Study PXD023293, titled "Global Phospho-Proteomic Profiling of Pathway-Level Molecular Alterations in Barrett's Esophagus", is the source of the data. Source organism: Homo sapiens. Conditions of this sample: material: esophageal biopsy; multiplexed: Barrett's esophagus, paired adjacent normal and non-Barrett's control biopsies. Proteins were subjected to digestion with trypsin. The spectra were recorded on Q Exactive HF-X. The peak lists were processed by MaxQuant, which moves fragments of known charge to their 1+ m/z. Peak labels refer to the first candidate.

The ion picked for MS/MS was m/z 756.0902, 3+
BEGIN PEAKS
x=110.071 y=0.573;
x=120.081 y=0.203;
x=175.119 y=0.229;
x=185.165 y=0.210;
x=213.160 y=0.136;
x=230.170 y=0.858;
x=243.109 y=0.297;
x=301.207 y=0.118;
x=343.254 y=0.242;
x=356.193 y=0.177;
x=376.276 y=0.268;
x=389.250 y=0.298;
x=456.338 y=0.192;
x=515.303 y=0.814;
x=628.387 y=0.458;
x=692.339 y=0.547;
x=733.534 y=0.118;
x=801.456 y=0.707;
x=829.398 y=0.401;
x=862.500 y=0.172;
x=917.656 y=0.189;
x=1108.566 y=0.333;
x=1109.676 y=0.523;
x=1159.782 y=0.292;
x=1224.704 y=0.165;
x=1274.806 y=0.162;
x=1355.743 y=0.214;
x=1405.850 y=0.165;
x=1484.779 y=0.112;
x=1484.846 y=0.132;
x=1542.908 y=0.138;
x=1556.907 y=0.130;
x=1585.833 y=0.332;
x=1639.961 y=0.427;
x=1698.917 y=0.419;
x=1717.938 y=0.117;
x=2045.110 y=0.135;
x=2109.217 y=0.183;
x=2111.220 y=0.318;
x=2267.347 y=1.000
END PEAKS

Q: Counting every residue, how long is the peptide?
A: A total of 16 residues.

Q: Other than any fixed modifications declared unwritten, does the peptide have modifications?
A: Modified: yes (a TMT 6/10/11-plex tag on K15 and a TMT 6/10/11-plex tag on K16).

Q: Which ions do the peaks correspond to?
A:
- 376.276: y1
- 733.534: y2
- 1109.676: y6
- 1224.704: y7
- 1355.743: y8
- 1484.779: y9
- 1585.833: y10
- 1698.917: y11
- 213.160: b2
- 185.165: a2
- 230.170: whole tag

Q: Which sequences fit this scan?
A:
  VINQILTEMDGMSTK(+229.16)K(+229.16) (0.99)

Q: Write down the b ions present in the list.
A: b2.

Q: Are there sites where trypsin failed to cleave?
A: The missed-cleavage count is 1, with no cut after K15.